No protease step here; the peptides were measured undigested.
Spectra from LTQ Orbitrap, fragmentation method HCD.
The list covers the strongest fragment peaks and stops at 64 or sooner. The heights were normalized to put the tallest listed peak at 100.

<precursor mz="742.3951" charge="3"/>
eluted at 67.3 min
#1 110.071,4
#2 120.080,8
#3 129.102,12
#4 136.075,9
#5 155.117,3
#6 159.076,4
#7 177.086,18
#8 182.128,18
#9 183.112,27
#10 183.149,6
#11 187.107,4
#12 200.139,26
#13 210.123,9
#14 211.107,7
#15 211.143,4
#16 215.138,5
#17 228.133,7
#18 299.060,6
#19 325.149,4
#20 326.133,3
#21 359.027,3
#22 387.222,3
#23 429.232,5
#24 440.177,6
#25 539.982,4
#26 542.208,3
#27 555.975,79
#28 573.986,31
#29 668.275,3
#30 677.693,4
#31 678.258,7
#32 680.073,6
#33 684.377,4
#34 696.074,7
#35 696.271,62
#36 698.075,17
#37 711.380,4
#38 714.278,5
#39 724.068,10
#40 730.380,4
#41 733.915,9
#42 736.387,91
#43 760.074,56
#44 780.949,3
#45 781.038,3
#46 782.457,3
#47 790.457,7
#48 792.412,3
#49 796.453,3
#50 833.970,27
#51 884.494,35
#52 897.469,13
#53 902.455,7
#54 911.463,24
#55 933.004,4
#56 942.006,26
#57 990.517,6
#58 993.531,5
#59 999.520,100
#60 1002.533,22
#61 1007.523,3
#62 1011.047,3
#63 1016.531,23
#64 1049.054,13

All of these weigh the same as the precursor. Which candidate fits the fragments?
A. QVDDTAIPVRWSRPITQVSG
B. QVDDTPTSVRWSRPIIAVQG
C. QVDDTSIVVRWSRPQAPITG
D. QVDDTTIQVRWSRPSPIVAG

Best fit: C

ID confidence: confident
Annotation: 159.076 (y2-H2O), 177.086 (y2), 183.149 (int. PI-CO), 200.139 (a2), 210.123 (b2-H2O), 211.107 (b2-NH3), 211.143 (int. PI), 215.138 (int. IT), 228.133 (b2), 325.149 (b3-H2O), 326.133 (b3-NH3), 387.222 (y4), 440.177 (b4-H2O), 542.208 (b5-NH3), 684.377 (y12²⁺), 733.915 (y13²⁺), 736.387 (parent-H2O³⁺), 790.457 (y14²⁺), 833.970 (y15²⁺), 884.494 (y16²⁺), 911.463 (b16-NH3²⁺), 933.004 (y17-H2O²⁺), 942.006 (y17²⁺), 990.517 (y18-H2O²⁺), 999.520 (y18²⁺), 1016.531 (b18-NH3²⁺), 1049.054 (y19²⁺)